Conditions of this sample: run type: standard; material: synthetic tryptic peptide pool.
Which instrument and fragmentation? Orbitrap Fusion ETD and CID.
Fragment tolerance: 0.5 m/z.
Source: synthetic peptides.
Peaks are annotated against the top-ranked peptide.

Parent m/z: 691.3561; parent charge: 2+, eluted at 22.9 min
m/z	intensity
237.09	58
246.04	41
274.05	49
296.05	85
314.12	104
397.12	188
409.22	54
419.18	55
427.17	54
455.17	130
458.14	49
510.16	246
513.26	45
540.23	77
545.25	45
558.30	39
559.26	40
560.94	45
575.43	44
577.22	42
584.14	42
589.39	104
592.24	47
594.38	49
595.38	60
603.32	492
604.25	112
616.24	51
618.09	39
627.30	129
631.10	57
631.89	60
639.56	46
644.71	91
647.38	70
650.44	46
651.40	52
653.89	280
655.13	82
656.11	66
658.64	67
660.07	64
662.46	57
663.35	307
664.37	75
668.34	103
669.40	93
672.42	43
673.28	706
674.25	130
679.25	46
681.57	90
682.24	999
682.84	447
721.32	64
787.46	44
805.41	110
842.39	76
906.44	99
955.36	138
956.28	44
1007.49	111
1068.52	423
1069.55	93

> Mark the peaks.
296.05 (y3-H2O), 314.12 (y3), 409.22 (y4-H2O), 427.17 (y4), 458.14 (b5-H2O), 540.23 (y5), 559.26 (b6-H2O), 560.94 (y10++), 577.22 (b6), 603.32 (b11++), 651.40 (y6-NH3), 653.89 (b12++), 668.34 (y6), 682.24 (p-H2O++), 787.46 (y7-H2O), 805.41 (y7), 842.39 (b8), 906.44 (y8), 955.36 (b9), 956.28 (b9 isotope), 1007.49 (y9), 1068.52 (b10), 1069.55 (b10 isotope)

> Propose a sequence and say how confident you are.
#1 SSSLTTHQIIHTG (prob. 0.99)

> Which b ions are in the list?
b6, b8, b9, b10, b11 and b12.